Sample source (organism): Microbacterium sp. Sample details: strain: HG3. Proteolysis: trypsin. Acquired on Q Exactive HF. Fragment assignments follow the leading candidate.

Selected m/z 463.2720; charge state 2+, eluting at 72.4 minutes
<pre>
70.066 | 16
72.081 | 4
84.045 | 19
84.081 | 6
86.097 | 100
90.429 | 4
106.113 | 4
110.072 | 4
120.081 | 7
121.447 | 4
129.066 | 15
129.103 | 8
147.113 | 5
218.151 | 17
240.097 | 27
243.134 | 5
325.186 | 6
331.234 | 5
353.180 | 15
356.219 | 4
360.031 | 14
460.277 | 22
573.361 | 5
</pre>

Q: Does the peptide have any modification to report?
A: Yes, it carries cyclisation to pyroglutamate on the N-terminus.

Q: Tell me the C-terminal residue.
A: Lysine (K).

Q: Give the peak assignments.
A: [(147.113, "y1 +K"), (218.151, "y2 +A"), (331.234, "y3 +I"), (460.277, "y4 +E"), (573.361, "y5 +I"), (240.097, "b2 +[Gln->pyro-Glu]-QQ"), (353.180, "b3 +L"), (129.103, "y1-H2O"), (84.045, "a1"), (325.186, "a3"), (243.134, "int. IE"), (356.219, "int. LIE"), (84.081, "imm. K-NH3"), (86.097, "imm. L/I")]

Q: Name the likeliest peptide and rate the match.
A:
- [Gln->pyro-Glu]-QQLIEIAK	0.99

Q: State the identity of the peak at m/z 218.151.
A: The identity of the m/z 218.151 peak is y2: the last 2 residues (AK), charge 1+.

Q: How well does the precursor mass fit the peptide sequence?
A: The theoretical m/z is 463.2713, which gives an error of +1.5 ppm.

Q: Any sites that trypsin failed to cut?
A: None.